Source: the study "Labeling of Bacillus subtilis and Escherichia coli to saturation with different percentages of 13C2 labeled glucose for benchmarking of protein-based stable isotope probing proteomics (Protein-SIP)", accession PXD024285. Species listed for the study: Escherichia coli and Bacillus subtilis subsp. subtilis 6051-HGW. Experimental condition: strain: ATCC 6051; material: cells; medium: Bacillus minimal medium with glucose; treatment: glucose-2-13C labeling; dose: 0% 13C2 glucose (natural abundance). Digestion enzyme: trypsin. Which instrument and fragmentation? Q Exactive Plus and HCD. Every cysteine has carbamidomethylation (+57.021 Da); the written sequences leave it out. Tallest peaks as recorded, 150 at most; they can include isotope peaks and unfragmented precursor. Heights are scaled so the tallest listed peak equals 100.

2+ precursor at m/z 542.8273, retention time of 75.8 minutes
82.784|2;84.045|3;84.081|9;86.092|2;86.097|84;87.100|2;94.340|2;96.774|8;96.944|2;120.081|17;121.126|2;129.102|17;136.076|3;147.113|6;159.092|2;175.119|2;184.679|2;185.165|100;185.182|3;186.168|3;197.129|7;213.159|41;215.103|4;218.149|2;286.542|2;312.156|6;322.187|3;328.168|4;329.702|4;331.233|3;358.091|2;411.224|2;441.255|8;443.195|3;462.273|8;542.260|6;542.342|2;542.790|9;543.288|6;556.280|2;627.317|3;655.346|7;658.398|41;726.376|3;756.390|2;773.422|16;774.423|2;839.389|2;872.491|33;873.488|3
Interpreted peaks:
a(2)	185.165
imm. L/I	86.097
b(2)	213.159
y(6)	658.398
y(8)	872.491
y(1)-H2O	129.102
y(7)	773.422
imm. K-NH3	84.081
internal PVMI	441.255
y(4)	462.273
internal PV	197.129
internal VDP	312.156
y(1)	147.113
internal PVM	328.168
y(6)^2+	329.702
internal VD	215.103
y(8) iso1	873.488
a(2) iso1	186.168
internal DPVM	443.195
y(3)	331.233
y(2)	218.149
internal VDPV	411.224
y(7) iso1	774.423
y(7)-NH3	756.390
imm. L/I iso1	87.100
Possible identities:
#1 VIVDPVMIAK - 99%
Mods: none; Formula: C50H89N11O13S; Calculated mass: 1083.6362 Da; Explained intensity: 81%; Cleavages seen: 7 of 9; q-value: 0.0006; From protein: Hydroxymethylpyrimidine/phosphomethylpyrimidine kinase (thiD, O31620); Protein positions: 102-111; Measured neutral mass: 1083.640 Da